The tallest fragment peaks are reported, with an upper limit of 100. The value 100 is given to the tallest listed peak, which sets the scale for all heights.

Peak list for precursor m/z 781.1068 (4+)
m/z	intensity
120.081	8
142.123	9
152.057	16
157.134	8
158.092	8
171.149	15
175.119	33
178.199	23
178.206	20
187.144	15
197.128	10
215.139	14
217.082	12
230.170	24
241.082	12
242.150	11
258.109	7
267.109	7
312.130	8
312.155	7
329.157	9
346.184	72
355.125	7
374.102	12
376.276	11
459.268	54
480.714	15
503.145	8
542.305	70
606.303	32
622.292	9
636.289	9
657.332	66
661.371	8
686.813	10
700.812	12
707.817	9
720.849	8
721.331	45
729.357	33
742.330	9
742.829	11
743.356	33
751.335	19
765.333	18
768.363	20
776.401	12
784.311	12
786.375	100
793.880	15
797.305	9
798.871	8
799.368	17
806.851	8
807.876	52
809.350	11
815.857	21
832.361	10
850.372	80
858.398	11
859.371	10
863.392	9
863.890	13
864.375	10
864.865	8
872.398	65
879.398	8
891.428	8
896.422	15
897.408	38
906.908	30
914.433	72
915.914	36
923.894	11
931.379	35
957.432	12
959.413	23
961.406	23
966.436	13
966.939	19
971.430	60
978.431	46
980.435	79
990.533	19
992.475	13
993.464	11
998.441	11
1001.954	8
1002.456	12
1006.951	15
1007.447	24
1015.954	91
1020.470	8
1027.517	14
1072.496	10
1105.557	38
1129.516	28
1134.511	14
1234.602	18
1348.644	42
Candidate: LTDTSK(tmt)DDENHEESEALQEDM(ox)LGNR (prob. 99%)
Molecular formula: C122[13C]4H202N35[15N]O54S; Precursor mass error: -0.4 ppm; Backbone bonds with an ion: 18 of 24; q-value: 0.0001; Protein match: Cell division cycle and apoptosis regulator protein 1 (Ccar1, Q8CH18); Position in protein: 975-999; Order taken from the database: L1-T2, D3-D7, G23-N24
Matched peaks: 158.092 y1-NH3 | 175.119 y1 | 187.144 a2 | 197.128 b2-H2O | 215.139 b2 | 217.082 internal-TD | 230.170 whole tag | 242.150 internal-LQ | 258.109 internal-QE | 267.109 internal-HE | 312.155 b3-H2O | 329.157 y3-NH3 | 346.184 y3 | 459.268 y4 | 480.714 y8-H2O++ | 542.305 y5-CH4SO | 606.303 y5 | 657.332 y6-CH4SO | 661.371 internal-DTSK(tmt) | 721.331 y6 | 743.356 b11++ | 786.375 y7-CH4SO | 798.871 b12-H2O++ | 799.368 b12-NH3++ | 807.876 b12++ | 832.361 y7-H2O | 850.372 y7 | 863.392 b13-H2O++ | 863.890 b13-NH3++ | 872.398 b13++ | 906.908 b14-H2O++ | 914.433 y8-CH4SO | 915.914 b14++ | 961.406 y8-NH3 | 971.430 b15-H2O++ | 978.431 y8 | 980.435 b15++ | 990.533 b7 | 1006.951 b16-H2O++ | 1007.447 b16-NH3++ | 1015.954 b16++ | 1027.517 y9-CH4SO | 1072.496 b17++ | 1105.557 b8 | 1234.602 b9 | 1348.644 b10

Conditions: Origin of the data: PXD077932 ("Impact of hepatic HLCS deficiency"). The origin of the sample is Mus musculus. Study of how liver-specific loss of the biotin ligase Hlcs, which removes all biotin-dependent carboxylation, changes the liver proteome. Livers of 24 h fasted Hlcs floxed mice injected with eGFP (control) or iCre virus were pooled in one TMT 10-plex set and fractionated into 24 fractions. Sample details: run type: fraction series; material: liver; genotype: Hlcs floxed; time: 24 h fasted; tmt mix: eGFP-injected control and iCre-injected Hlcs liver knockout; fraction: 19. Protease used: trypsin. Fragmentation: HCD; instrument: Orbitrap Fusion Lumos.